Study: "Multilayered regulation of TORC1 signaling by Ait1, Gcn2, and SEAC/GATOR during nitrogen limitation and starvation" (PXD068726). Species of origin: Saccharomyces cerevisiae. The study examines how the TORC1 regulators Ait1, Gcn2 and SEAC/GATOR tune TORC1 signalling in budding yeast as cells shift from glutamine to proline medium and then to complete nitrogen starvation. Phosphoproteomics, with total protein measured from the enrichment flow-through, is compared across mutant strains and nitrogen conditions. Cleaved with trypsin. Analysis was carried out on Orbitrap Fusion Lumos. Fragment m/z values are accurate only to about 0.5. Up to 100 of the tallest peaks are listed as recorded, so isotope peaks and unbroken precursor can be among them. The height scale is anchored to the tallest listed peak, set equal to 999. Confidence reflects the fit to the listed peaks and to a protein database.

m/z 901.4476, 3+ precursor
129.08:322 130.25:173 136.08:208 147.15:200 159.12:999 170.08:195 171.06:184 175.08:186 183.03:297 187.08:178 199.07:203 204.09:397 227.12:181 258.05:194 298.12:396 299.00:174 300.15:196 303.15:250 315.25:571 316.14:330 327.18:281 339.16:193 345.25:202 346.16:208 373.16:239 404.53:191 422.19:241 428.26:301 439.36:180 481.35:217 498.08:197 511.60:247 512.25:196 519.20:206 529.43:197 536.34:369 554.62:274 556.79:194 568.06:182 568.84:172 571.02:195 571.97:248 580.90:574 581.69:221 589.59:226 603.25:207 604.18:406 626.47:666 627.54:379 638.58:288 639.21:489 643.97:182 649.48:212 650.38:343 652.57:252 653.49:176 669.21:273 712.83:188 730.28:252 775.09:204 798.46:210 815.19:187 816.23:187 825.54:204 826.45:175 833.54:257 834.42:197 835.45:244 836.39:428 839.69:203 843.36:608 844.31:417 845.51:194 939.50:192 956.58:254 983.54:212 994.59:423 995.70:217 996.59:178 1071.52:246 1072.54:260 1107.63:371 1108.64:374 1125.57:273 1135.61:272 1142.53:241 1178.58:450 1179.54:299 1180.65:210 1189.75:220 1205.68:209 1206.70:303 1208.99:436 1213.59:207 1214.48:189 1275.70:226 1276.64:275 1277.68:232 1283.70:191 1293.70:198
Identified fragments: y1 +K 147.15, y2 +R 303.15, y4 +LL 529.43, y5 +P 626.47, b6 730.28, b7 +I 843.36, b7(2+) 422.19, b8 +I 956.58, b9 +D 1071.52, b9(2+) 536.34, b10 +A 1142.53, b10(2+) 571.97, b11 +A 1213.59, y10-H3PO4 1205.68, b8-NH3 939.50, b10-NH3 1125.57, y1-H2O or b2(2+) 129.08, b7 M+1 844.31, b11 M+1 1214.48
Shortlist:
* KQDTEQIIDAASVLS(ph)TES(ph)PLLRK - about even
* KQDTEQIIDAASVLST(ph)ES(ph)PLLRK - about even
Protein: Protein BNI4 (BNI4, P53858)
Organism: Saccharomyces cerevisiae
Precursor neutral mass: 2701.321 Da